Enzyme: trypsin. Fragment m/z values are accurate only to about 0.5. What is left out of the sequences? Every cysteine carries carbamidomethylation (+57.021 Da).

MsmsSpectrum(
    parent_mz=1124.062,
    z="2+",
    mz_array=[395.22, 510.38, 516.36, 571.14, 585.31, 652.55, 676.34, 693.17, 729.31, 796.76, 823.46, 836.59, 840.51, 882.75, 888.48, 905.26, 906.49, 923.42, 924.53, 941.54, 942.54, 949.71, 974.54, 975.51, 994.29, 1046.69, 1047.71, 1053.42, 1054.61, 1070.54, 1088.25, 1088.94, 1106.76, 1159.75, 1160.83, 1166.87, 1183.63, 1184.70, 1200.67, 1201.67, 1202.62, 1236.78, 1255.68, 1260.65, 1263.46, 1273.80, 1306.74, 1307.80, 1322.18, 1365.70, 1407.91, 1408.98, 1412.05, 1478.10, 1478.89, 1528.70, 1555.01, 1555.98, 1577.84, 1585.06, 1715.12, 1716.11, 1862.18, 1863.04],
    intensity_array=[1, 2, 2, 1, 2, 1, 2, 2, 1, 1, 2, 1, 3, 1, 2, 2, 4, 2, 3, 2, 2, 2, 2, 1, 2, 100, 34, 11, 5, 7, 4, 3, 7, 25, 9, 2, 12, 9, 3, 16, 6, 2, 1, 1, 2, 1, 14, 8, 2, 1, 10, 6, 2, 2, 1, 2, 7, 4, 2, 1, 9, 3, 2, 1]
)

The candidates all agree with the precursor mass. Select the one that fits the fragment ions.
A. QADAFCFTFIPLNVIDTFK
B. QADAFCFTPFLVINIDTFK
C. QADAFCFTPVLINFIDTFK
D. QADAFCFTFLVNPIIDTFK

Which one? A, QADAFCFTFIPLNVIDTFK. Matching b and y ions: 17 for A, 11 for B, 11 for C and 14 for D.

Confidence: 99%
Peak assignments:
mz,ion
510.38,y4
516.36,b5-17
676.34,b6-17
823.46,b7-17
836.59,y7
840.51,b7
923.42,b8-18
924.53,b8-17
941.54,b8
949.71,y8
1046.69,y9
1047.71,y9 13C
1070.54,b9-18
1159.75,y10
1160.83,y10 13C
1183.63,b10-18
1184.70,b10-18 13C
1201.67,b10
1202.62,b10 13C
1306.74,y11
1307.80,y11 13C
1407.91,y12
1408.98,y12 13C
1555.01,y13
1555.98,y13 13C
1715.12,y14
1716.11,y14 13C
1862.18,y15
1863.04,y15 13C